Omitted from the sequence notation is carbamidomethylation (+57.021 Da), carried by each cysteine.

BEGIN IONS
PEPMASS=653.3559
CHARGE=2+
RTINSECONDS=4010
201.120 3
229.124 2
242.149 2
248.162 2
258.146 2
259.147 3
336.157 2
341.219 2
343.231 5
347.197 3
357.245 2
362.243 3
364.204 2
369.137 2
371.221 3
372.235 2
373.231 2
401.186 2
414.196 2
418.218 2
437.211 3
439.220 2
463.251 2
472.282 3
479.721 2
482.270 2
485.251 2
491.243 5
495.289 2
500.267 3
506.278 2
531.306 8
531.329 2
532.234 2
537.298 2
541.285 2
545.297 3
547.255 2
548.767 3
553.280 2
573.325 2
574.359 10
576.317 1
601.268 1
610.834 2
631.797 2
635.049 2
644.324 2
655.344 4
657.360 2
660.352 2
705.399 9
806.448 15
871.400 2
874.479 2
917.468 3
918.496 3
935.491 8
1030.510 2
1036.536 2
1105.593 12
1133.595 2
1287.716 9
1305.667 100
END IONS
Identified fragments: 248.16 (y(2)) | 574.36 (y(6)) | 705.40 (y(7)) | 806.45 (y(8)) | 935.49 (y(9)) | 1105.59 (y(11)) | 258.15 (b(3))
Leading candidate: SLGIETMGGVLTK
Estimated probability: 0.99
Other contenders: -
PTMs: none | Calculated monoisotopic mass: 1304.7010 Da | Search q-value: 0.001 | Protein: Chaperone protein DnaK (dnaK, A5FGL1) | Location: 392-404

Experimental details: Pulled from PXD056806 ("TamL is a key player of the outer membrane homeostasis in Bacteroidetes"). The sample originates from Flavobacterium johnsoniae. Conditions of this sample: medium: CYE medium. Protein cleavage by trypsin. Instrument = timsTOF Pro.